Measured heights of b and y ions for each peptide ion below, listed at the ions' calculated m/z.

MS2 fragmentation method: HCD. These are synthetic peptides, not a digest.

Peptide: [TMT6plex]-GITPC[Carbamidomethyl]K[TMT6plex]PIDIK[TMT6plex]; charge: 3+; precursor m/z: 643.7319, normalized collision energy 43
287.1917	56	b1
376.2757	54	y1
400.2757	62	b2
489.3598	100	y2
501.3234	66	b3
558.3360	24	b6++
586.3943	5	y6++
604.3867	28	y3
606.8624	2	b7++
663.4044	4	b8++
666.4097	2	y7++
714.9361	17	y8++
717.4708	6	y4
720.9179	32	b9++
758.4068	10	b5
765.4599	4	y9++
777.4599	3	b10++
814.5236	56	y5
1428.8649	2	y8

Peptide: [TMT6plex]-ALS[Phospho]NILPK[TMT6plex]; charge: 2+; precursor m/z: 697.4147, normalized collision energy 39
301.2073	32	b1
376.2757	14	y1
414.2914	15	b2
473.3285	100	y2
586.4125	14	y3
699.4966	3	y4
808.4167	2	b5
813.5396	3	y5
921.5008	1	b6

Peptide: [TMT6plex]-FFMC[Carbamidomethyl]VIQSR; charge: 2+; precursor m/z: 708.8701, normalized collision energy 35
175.1190	71	y1
262.1510	19	y2
377.2386	100	b1
390.2096	19	y3
503.2936	16	y4
524.3070	46	b2
602.3621	14	y5
655.3475	38	b3
762.3927	29	y6
815.3782	59	b4
893.4332	36	y7
914.4466	66	b5
1027.5306	40	b6
1040.5016	62	y8
1155.5892	14	b7
1242.6212	10	b8

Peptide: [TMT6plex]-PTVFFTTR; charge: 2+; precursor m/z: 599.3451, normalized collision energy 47
175.1190	100	y1
276.1666	11	y2
327.2230	3	b1
377.2143	5	y3
428.2707	35	b2
524.2827	9	y4
527.3391	51	b3
671.3511	10	y5
674.4075	35	b4
770.4196	4	y6
821.4759	10	b5
871.4672	3	y7

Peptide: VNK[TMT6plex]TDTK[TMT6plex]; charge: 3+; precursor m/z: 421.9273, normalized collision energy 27
214.1186	32	b2
286.1919	39	b3++
336.7157	11	b4++
376.2757	40	y1
394.2292	12	b5++
477.3234	100	y2
525.8316	80	y5++
571.3765	11	b3
582.8531	67	y6++
592.3503	58	y3
693.3980	25	y4

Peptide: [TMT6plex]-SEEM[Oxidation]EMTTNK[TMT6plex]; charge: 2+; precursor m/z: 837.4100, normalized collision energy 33
317.2022	50	b1
376.2757	75	y1
446.2448	88	b2
490.3187	50	y2
575.2874	100	b3
591.3663	50	y3
692.4140	62	y4
823.4545	62	y5
851.3654	25	b5
952.4971	38	y6
982.4059	12	b6

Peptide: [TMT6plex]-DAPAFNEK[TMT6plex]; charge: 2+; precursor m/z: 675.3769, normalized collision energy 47
345.1971	100	b1
376.2757	30	y1
416.2343	28	b2
505.3183	10	y2
513.2870	12	b3
584.3242	14	b4
619.3613	10	y3
766.4297	6	y4
837.4668	3	y5
845.4355	2	b6
934.5195	3	y6
1005.5566	3	y7

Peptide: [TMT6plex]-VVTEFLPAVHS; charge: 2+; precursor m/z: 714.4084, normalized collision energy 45
243.1088	59	y2
329.2386	55	b1
342.1772	4	y3
413.2143	1	y4
428.3070	38	b2
510.2671	3	y5
529.3547	24	b3
658.3973	100	b4
805.4657	68	b5
918.5498	25	b6
1015.6025	2	b7
1086.6396	2	b8